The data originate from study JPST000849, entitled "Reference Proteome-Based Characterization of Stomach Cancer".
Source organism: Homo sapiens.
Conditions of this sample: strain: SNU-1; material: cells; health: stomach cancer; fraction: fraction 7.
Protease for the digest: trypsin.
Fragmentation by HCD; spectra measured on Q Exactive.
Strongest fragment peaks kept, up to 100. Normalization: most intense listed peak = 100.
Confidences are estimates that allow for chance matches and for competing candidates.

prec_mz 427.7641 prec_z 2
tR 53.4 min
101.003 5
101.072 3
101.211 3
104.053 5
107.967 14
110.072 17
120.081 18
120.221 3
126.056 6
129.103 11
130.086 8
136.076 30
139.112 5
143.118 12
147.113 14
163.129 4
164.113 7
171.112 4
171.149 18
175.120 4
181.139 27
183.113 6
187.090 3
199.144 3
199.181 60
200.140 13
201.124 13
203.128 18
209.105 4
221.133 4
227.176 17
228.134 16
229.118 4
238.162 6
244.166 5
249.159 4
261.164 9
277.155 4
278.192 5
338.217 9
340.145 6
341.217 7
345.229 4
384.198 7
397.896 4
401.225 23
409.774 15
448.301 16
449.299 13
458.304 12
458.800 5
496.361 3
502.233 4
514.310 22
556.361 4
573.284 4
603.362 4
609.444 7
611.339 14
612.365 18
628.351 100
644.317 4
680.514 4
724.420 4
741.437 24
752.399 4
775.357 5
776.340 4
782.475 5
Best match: LLNIYGR(+6)
Chance of being right: 99%
Modified residues: a heavy SILAC label on R7; Formula: C33[13C]6H65N11O10; Theoretical neutral mass: 853.5117 Da; Precursor mass error: +2.3 ppm; Intensity explained: 49%; Cleavages seen: 6 of 6; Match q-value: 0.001; Organism: Homo sapiens; Observed mass: 853.514 Da; Residues whose order the peaks leave open: none
Fragment annotation: 628.351 [y5] | 199.181 [a2] | 136.076 [Imm-Y] | 181.139 [y1] | 741.437 [y6] | 401.225 [y3] | 514.310 [y4] | 227.176 [b2] | 228.134 [int. LN] | 200.140 [int. LN-CO] | 164.113 [y1-NH3] | 384.198 [y3-NH3] | 341.217 [b3] | 238.162 [y2] | 163.129 [y1-H2O] | 277.155 [int. IY] | 221.133 [y2-NH3] | 249.159 [int. IY-CO]